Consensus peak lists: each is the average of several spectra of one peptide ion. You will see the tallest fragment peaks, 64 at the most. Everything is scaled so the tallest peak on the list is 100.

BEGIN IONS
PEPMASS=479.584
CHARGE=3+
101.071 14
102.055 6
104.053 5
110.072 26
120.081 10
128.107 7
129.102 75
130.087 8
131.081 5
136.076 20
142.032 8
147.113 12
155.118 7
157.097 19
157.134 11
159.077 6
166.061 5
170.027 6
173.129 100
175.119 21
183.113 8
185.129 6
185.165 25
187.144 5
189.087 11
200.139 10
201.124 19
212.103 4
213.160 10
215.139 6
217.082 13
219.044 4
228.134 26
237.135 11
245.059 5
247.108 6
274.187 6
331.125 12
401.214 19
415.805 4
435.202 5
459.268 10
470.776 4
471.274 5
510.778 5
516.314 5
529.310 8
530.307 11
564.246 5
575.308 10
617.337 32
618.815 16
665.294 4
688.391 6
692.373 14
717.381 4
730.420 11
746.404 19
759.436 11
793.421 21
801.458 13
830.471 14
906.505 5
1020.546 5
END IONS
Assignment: TVSENLTYKPER
Probability: 99%
PTMs: none | Cleavages seen: 8 of 11
Marked peaks:
m/z 173.129: a2
m/z 175.119: y1
m/z 793.421: y6
m/z 136.076: Imm-Y
m/z 201.124: b2
m/z 401.214: y3
m/z 618.815: y10^2
m/z 692.373: y5
m/z 331.125: internal SEN
m/z 529.310: y4
m/z 183.113: b2-18
m/z 102.055: Imm-E
m/z 1020.546: y8
m/z 906.505: y7
m/z 510.778: y8^2

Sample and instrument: The sample was taken from Escherichia coli. The method of fragmentation was HCD.